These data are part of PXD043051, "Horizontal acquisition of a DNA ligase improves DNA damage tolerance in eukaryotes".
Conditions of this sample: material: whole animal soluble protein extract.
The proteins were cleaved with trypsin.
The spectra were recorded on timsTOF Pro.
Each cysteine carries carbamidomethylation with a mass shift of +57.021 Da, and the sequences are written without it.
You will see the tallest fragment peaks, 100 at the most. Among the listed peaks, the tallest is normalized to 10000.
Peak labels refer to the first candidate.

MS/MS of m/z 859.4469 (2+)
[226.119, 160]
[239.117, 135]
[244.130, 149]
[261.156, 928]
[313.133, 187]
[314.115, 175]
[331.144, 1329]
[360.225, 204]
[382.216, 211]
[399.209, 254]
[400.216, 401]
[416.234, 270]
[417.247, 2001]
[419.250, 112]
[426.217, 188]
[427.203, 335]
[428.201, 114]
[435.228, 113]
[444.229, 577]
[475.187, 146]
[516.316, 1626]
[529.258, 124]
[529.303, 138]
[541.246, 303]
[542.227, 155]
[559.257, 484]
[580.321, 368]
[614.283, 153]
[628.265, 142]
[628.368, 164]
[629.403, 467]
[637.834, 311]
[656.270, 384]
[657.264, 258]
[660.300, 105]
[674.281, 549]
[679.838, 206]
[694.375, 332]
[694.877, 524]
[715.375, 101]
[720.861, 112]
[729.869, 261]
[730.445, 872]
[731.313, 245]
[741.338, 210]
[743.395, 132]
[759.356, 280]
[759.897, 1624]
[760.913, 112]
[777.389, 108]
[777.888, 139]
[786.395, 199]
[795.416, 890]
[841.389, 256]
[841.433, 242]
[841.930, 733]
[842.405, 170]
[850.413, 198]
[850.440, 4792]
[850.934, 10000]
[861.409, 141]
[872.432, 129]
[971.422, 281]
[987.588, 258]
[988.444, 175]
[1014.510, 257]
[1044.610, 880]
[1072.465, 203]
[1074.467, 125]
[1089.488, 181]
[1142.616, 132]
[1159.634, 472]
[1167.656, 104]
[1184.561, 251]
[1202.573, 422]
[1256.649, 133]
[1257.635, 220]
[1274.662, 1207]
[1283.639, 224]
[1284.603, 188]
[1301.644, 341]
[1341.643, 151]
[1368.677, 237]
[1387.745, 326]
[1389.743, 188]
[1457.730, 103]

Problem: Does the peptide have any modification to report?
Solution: No modification to report.

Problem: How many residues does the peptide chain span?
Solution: Peptide length = 16 residues.

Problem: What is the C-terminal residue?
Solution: Lysine [K].

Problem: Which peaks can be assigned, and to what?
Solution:
850.934  precursor-NH3++
850.440  precursor-H2O++
417.247  y4
516.316  y5
759.897  y14++
331.144  b3
1274.662  y12
261.156  y2
795.416  y15++
1044.610  y10
730.445  y7
444.229  b4
674.281  b6
694.877  y13++ M+1
559.257  b5
1159.634  y11
629.403  y6
1202.573  b11
400.216  y4-NH3
656.270  b6-H2O
580.321  y11++
1301.644  b12
427.203  b4-NH3
694.375  y13++
1387.745  y13
637.834  y12++
541.246  b5-H2O
971.422  b9-NH3
416.234  a4
987.588  y9
657.264  b6-NH3
841.389  b8-H2O
1184.561  b11-H2O
731.313  b7
1283.639  b12-H2O
1257.635  y12-NH3
679.838  b13++
360.225  y3
1072.465  b10-NH3
786.395  b15++
426.217  b4-H2O
1284.603  b12-NH3
313.133  b3-H2O
1089.488  b10
988.444  b9
314.115  b3-NH3
542.227  b5-NH3
1341.643  b13-NH3
244.130  y2-NH3
475.187  int. MIDD
777.888  b15-NH3++
1256.649  y12-H2O
1142.616  y11-NH3
720.861  b14-NH3++
777.389  b15-H2O++
1457.730  b14

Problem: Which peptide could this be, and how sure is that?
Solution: QAMIDDGKETIVGVNK
Est. probability: 99%
Close rivals: -

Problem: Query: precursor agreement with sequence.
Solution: +4.4 ppm, based on a calculated m/z of 859.4431.

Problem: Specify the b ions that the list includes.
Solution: b3, b4, b5, b6, b7, b9, b10, b11, b12, b13, b14 and b15.

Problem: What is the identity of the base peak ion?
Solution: Ion: precursor-NH3++. m/z: 850.934. Corresponds to the whole peptide after loss of ammonia.